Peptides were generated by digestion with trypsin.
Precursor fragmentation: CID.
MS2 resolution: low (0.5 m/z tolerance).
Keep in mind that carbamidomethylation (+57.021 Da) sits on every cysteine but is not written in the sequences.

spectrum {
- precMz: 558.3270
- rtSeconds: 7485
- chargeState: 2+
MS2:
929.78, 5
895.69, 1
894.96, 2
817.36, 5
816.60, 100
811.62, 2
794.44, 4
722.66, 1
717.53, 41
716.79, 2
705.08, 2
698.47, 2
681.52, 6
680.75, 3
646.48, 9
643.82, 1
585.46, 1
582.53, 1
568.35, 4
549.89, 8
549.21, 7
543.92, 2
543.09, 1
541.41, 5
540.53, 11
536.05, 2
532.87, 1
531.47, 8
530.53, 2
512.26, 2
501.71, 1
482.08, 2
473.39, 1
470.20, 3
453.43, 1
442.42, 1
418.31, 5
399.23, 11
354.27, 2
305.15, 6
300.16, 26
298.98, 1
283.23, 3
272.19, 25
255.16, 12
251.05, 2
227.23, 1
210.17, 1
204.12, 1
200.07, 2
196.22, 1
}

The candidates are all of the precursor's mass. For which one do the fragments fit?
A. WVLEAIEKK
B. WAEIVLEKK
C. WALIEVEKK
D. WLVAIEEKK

Pick D, WLVAIEEKK. Ion matches (b and y): 3 for A, 1 for B, 1 for C and 8 for D.

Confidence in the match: 0.98
Peaks accounted for: 272.19 a2 | 283.23 b2-NH3 | 300.16 b2 | 399.23 b3 | 470.20 b4 | 646.48 y5 | 717.53 y6 | 816.60 y7 | 929.78 y8